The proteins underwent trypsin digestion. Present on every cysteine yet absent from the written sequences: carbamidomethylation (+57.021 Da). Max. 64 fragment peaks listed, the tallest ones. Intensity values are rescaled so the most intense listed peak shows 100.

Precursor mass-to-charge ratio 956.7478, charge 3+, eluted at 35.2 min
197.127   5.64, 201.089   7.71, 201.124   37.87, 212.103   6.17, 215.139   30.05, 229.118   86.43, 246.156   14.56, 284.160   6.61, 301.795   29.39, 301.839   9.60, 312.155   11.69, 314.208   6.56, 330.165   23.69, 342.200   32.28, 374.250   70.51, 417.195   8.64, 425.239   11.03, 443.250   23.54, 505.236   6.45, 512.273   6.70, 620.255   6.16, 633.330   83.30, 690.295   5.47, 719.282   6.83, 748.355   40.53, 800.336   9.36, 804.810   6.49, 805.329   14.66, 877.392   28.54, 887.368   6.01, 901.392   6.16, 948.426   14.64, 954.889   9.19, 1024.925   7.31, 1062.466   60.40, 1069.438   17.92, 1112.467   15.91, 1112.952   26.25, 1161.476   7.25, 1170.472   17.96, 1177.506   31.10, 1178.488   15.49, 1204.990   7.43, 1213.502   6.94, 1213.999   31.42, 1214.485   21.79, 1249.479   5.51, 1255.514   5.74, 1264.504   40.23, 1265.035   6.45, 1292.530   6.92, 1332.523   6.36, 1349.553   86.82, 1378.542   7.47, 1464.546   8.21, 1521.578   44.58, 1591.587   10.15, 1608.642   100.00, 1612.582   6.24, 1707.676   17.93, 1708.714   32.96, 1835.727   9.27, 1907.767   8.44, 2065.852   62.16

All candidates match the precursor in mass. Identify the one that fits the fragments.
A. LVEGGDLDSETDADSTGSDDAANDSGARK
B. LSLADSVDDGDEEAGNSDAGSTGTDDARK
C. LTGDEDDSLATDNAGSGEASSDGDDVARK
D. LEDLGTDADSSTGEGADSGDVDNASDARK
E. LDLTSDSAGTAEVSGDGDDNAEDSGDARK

Candidate E, LDLTSDSAGTAEVSGDGDDNAEDSGDARK.

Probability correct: 99%
Explained peaks: 1608.642: y16 | 1349.553: y13 | 229.118: b2 | 633.330: y6 | 374.250: y3 | 2065.852: y21 | 1062.466: y10 | 1521.578: y15 | 748.355: y7 | 201.124: a2 | 342.200: b3 | 1177.506: y11 | 215.139: int. LT | 877.392: y8 | 330.165: int. DLT | 443.250: b4 | 1707.676: y17 | 1112.467: y23^2 | 948.426: y9 | 312.155: int. DLT-18 | 425.239: b4-18 | 1591.587: y16-17 | 417.195: int. DLTS | 1907.767: y19 | 1204.990: y25-17^2 | 1024.925: y21-17^2 | 1161.476: y24-17^2 | 1213.502: y25^2 | 1292.530: y12 | 512.273: b5-18 | 314.208: a3 | 804.810: y16^2 | 1332.523: y13-17 | 1255.514: y26-17^2 | 197.127: int. LT-18